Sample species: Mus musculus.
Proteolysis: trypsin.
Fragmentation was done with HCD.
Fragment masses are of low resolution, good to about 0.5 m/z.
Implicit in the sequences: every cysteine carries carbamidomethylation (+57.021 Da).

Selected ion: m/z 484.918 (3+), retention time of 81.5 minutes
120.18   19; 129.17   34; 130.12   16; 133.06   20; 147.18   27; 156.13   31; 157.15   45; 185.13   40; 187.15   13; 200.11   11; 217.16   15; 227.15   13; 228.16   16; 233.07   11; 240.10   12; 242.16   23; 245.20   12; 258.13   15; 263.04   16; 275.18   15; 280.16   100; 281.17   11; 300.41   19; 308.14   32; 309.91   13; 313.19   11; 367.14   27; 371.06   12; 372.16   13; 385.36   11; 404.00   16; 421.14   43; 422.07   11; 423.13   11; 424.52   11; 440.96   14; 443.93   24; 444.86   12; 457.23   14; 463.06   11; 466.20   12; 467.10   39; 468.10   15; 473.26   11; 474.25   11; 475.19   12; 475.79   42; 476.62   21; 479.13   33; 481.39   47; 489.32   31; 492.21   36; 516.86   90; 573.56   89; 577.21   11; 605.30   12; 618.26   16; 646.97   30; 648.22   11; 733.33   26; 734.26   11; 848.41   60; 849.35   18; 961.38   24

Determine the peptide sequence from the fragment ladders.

Precursor at m/z 484.918 and 3+, hence neutral mass 1451.732 Da.

Series: y; read from: C-terminus; start: water plus a proton (19.018):
y1 147.18: +128.16 = K/Q
y2 275.18: +128.00 = K/Q
y4 489.32: +214.14 = maybe D + V, or L/I + T; order not shown
y5 618.26: +128.94 = E
y6 733.33: +115.07 = D
y7 848.41: +115.08 = D
End of the y ladder to MH+: 604.33 = a gap that this step does not resolve

b series, read from the N-terminus, beginning at a proton (1.007):
b2 308.14: +307.13 = maybe C(+57.02) + F, or C(+57.02) + M(+15.99); order not shown
b3 421.14: +113.00 = L/I
b4 492.21: +71.07 = A
b5 605.30: +113.09 = L/I

That gives {307.13}LALDDE{214.14}(K/Q)(K/Q); these steps do not settle the rest. Leu and Ile weigh the same, so both are written L.

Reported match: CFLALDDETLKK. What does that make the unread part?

307.13 = C[Carbamidomethyl]F (calculated 307.099)
214.14 = TL (calculated 214.132)
The peptide's calculated mass is 1451.733 Da.

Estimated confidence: 99%
Peak annotations:
120.18 → Imm-F
129.17 → y1-H2O
133.06 → a1
147.18 → y1
245.20 → y4(2+) or y6(3+)
258.13 → y2-NH3
275.18 → y2
280.16 → a2
308.14 → b2
309.91 → y5(2+)
367.14 → y6(2+)
421.14 → b3
422.07 → b3 isotope
479.13 → prec-H2O(3+)
481.39 → y8(2+)
489.32 → y4
492.21 → b4
516.86 → y9(2+)
573.56 → y10(2+)
605.30 → b5
618.26 → y5
646.97 → y11(2+)
733.33 → y6
734.26 → y6 isotope
848.41 → y7
849.35 → y7 isotope